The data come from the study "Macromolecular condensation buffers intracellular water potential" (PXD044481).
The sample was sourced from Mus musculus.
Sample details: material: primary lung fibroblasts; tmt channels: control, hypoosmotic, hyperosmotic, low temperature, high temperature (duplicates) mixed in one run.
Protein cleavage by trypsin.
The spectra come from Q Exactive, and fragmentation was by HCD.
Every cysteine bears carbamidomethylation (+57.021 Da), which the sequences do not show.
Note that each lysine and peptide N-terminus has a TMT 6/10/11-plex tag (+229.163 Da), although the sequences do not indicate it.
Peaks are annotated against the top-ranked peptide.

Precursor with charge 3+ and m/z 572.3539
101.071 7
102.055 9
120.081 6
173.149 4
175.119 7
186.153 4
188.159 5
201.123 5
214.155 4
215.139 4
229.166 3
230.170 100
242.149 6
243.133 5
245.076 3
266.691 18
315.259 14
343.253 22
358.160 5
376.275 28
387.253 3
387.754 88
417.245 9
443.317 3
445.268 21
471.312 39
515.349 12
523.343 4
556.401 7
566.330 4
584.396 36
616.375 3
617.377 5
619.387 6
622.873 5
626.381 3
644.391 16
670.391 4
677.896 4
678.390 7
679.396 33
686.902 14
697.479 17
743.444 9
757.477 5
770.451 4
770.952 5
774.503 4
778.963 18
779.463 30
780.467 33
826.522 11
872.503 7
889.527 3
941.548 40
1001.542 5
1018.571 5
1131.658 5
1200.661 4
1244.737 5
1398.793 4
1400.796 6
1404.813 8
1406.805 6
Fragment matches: Q immonium (101.071); E immonium (102.055); int(QL-CO) (214.155); int(LE-CO) (215.139); cleaved tag (230.170); int(QL) (242.149); int(LE) (243.133); int(ED) (245.076); y_2^2+ (266.691); a_1 (315.259); b_1 (343.253); int(LED) (358.160); y_1 (376.275); y_4^2+ (387.754); a_2 (443.317); y_5^2+ (445.268); b_2 (471.312); y_2-NH3 (515.349); a_3 (556.401); y_7^2+ (566.330); b_3 (584.396); y_8^2+ (622.873); y_3-NH3 (644.391); b_9^2+ (670.391); y_9-H2O^2+ (677.896); y_9-NH3^2+ (678.390); y_9^2+ (686.902); b_4 (697.479); y_4-NH3 (757.477); y_4 (774.503); b_5 (826.522); y_5-NH3 (872.503); y_5 (889.527); b_6 (941.548); y_6-NH3 (1001.542); y_6 (1018.571); y_7 (1131.658); y_8 (1244.737)
Suggested sequence: LQLLEDLERK
Conf.: firm, 99%
Modified residues: only the fixed ones | Elemental formula: C71[13C]8H137N17[15N]2O22 | Monoisotopic mass: 1714.0395 Da | Precursor error: +0.2 ppm | Share of listed intensity explained: 72% | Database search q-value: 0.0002 | Neutral mass: 1714.040 Da | Residues the ladder does not order: L7-E8